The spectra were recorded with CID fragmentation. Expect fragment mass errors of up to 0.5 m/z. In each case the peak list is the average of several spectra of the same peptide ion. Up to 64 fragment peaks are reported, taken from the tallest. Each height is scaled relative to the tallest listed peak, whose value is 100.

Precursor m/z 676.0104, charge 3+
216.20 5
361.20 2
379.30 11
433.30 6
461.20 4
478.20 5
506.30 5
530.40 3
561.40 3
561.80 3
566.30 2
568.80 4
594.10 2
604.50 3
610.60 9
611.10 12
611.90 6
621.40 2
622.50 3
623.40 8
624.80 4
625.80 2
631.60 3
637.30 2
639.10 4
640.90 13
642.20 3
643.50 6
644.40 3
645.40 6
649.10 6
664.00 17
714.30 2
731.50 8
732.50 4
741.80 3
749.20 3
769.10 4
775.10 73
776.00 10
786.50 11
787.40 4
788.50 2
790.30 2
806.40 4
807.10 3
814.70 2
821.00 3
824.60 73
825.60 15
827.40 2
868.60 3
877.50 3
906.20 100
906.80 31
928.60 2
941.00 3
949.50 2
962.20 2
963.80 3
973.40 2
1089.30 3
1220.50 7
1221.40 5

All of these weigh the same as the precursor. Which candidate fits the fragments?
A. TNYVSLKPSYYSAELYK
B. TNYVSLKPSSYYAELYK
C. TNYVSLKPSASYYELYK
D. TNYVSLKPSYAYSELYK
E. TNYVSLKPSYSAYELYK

TNYVSLKPSSYYAELYK, labeled B. Count the b and y ions that match: 12 for A, 14 for B, 11 for C, 12 for D and 12 for E.

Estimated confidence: very high
Annotation: b2 (216.20), b3-H2O (361.20), b3 (379.30), b4 (478.20), y10²⁺ (611.10), y5 (623.40), y12²⁺ (731.50), y13²⁺ (775.10), y6 (786.50), y6 isotope (787.40), b7 (806.40), y14²⁺ (824.60), y15²⁺ (906.20), y7 (949.50)